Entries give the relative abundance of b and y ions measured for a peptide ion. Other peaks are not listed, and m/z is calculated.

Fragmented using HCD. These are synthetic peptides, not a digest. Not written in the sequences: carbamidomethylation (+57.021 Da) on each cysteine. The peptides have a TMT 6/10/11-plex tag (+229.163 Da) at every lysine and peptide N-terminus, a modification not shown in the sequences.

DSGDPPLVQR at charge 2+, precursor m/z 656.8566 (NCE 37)
175.119 8 y1
303.178 2 y2
345.197 6 b1
432.229 2 b2
489.251 3 b3
604.278 87 b4
612.383 2 y5
701.330 7 b5
709.436 100 y6
911.467 4 b7
968.516 2 y9
1010.536 2 b8

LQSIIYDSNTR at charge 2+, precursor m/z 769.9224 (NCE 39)
175.119 26 y1
276.167 11 y2
343.254 36 b1
390.210 4 y3
471.313 25 b2
477.242 100 y4
558.345 31 b3
592.269 6 y5
671.429 37 b4
755.332 9 y6
784.513 30 b5
868.416 11 y7
947.576 7 b6
981.500 7 y8
1062.603 22 b7
1068.532 15 y9
1149.635 2 b8
1196.591 15 y10
1263.678 3 b9
1364.726 5 b10

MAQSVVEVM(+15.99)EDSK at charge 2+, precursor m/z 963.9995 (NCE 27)
361.211 36 b1
376.276 21 y1
432.248 21 b2
463.308 100 y2
560.306 36 b3
578.335 14 y3
647.338 29 b4
707.377 14 y4
746.407 43 b5
845.475 43 b6
854.413 14 y5
953.481 14 y6
974.518 36 b7
1073.586 36 b8
1082.524 21 y7
1181.592 21 y8
1367.693 14 y10
1464.691 36 b11
1566.788 7 y12

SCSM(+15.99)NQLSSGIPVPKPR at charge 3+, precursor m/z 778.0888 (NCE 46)
175.119 18 y1
272.172 33 y2
317.202 32 b1
363.745 20 y4²⁺
413.279 2 y5²⁺
461.805 18 y6²⁺
477.233 51 b2
518.347 1 y7²⁺
546.858 2 y8²⁺
564.265 86 b3
590.374 2 y9²⁺
629.430 3 y3
711.300 29 b4
726.482 66 y4
825.343 12 b5
825.551 9 y5
922.604 100 y6
953.402 9 b6
1035.688 4 y7
1092.709 9 y8
1179.741 10 y9
1266.773 17 y10
1379.857 5 y11

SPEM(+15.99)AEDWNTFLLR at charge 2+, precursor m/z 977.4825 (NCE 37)
175.119 43 y1
288.203 9 y2
317.202 100 b1
401.287 7 y3
543.298 27 b3
548.355 11 y4
649.403 7 y5
690.333 4 b4
761.370 4 b5
763.446 9 y6
890.413 4 b6
949.525 82 y7
1005.440 12 b7
1064.552 16 y8
1191.519 4 b8
1193.595 9 y9
1264.632 16 y10

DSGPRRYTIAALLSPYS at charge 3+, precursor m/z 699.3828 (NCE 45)
106.050 4 y1
269.113 48 y2
345.197 67 b1
366.166 33 y3
371.706 3 b5²⁺
432.229 10 b2
449.756 7 b6²⁺
453.198 3 y4
489.251 8 b3
581.812 8 b8²⁺
586.303 3 b4
638.354 25 b9²⁺
673.873 76 b10²⁺
677.872 4 y12²⁺
679.366 10 y6
709.391 100 b11²⁺
742.405 5 b5
765.933 32 b12²⁺
822.475 4 b13²⁺
1346.738 2 b10

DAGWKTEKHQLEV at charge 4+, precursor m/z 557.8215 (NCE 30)
118.086 4 y1
247.129 3 y2
345.197 6 b1
360.213 2 y3
416.234 1 b2
473.256 3 b3
488.271 2 y4
491.798 7 y6²⁺
508.800 9 b5²⁺
535.319 63 b8³⁺
559.324 4 b6²⁺
581.005 100 b9³⁺
623.691 34 b10³⁺
623.845 9 b7²⁺
625.330 3 y5
628.696 2 y12³⁺
661.386 9 b11³⁺
704.400 8 b12³⁺

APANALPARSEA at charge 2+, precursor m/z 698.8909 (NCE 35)
301.207 100 b1
398.260 3 b2
462.231 2 y4
469.297 5 b3
546.330 16 b9²⁺
548.791 4 y11²⁺
583.340 22 b4
589.846 3 b10²⁺
630.321 29 y6
654.377 46 b5
743.405 10 y7
767.461 39 b6
814.442 9 y8
928.485 9 y9
935.551 3 b8
999.522 10 y10
1096.575 92 y11

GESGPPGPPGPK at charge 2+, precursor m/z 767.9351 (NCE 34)
287.192 14 b1
376.276 9 y1
391.242 1 y6²⁺
416.234 53 b2
439.768 6 y7²⁺
473.328 58 y2
488.295 92 y8²⁺
503.266 51 b3
516.806 8 y9²⁺
530.350 27 y3
560.288 100 b4
627.403 61 y4
657.341 47 b5
724.456 97 y5
754.393 7 b6
781.477 34 y6
811.415 90 b7
878.530 40 y7
908.468 11 b8
975.582 33 y8
1005.520 1 b9
1032.604 18 y9
1062.542 16 b10
1119.636 12 y10
1248.679 2 y11

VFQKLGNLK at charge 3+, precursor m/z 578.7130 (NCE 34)
329.239 40 b1
376.276 20 y1
481.315 40 b4²⁺
537.857 40 b5²⁺
565.887 20 y6²⁺
566.368 20 b6²⁺
623.390 20 b7²⁺
629.916 20 y7²⁺
660.424 40 y4
703.450 100 y8²⁺

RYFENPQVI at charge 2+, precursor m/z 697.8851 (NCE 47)
132.102 13 y1
231.170 8 y2
386.271 42 b1
413.226 92 b4²⁺
470.248 100 b5²⁺
518.774 42 b6²⁺
549.335 10 b2
582.804 6 b7²⁺
696.403 13 b3
825.446 49 b4
939.489 82 b5
1036.541 5 b6
1164.600 4 b7